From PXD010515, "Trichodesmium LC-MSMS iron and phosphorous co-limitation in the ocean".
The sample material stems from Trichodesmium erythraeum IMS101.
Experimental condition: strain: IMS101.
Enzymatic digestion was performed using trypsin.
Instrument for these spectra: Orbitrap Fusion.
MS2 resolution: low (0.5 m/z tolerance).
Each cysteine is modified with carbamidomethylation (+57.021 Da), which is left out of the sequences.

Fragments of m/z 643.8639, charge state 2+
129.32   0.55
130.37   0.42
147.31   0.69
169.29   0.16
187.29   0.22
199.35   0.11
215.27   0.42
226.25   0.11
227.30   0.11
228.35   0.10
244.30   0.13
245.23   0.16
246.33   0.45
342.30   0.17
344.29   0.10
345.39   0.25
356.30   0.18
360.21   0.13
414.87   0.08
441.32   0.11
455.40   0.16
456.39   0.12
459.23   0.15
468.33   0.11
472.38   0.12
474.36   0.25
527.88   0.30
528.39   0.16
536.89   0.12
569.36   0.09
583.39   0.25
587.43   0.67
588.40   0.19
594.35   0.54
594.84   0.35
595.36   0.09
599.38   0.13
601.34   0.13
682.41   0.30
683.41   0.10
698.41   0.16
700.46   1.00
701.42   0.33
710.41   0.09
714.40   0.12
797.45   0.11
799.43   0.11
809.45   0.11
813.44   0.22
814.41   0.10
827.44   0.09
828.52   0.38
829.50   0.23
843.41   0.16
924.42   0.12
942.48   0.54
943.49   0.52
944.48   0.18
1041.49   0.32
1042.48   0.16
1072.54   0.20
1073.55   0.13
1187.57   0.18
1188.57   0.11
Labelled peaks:
y(1)	147.31
a(2)	187.29
b(2)	215.27
y(2)	246.33
b(3)	344.29
y(3)	345.39
y(7)^2+	414.87
b(4)-18	441.32
b(4)	459.23
y(4)	474.36
y(9)^2+	536.89
b(5)-18 or y(5)-18	569.36
y(5)	587.43
y(5) M+1	588.40
y(10)^2+	594.35
b(6)-18	682.41
y(6)	700.46
y(6) M+1	701.42
b(7)	813.44
b(7) M+1	814.41
y(7)	828.52
y(7) M+1	829.50
b(8)-18	924.42
b(8)	942.48
b(9)	1041.49
b(9) M+1	1042.48
y(9)	1072.54
y(9) M+1	1073.55
y(10)	1187.57
y(10) M+1	1188.57
Peptide call: VDEDKLLEVVK 99%
Mods: none
Chemical formula: C57H99N13O20
Protein: S-adenosylmethionine synthase (metK, Q10VU5)
Location: 342-352
Protein's organism: Trichodesmium erythraeum
Precursor neutral mass: 1285.713 Da
Order not shown by the fragments: none